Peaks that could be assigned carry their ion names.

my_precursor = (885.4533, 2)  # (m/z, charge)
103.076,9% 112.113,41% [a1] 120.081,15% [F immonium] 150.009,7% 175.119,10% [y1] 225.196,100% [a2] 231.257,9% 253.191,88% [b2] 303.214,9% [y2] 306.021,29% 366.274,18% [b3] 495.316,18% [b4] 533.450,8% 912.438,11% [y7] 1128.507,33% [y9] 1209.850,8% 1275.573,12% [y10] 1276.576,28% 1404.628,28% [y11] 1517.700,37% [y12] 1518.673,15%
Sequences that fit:
#1 [+26.0157]-LLLEFTDTSYEEKR (0.85)
Calculated monoisotopic mass: 1768.8883 Da
Intensity explained: 79%
Bonds covered: 7 of 13
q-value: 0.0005
Protein's organism: Homo sapiens
Precursor neutral mass: 1768.892 Da

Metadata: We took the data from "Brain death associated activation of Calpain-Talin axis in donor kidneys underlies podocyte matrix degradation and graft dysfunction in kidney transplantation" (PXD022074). The sample analysed here came from Homo sapiens. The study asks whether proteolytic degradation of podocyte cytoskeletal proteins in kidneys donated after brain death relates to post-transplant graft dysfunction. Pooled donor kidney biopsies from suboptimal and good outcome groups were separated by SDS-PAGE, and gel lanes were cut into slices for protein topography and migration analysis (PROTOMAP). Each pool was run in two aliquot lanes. Experimental condition: run type: fraction series; material: kidney cortex biopsy, pooled; fraction: gel slice 19. Digestion was done with trypsin. What were the spectra measured on? Q Exactive HF.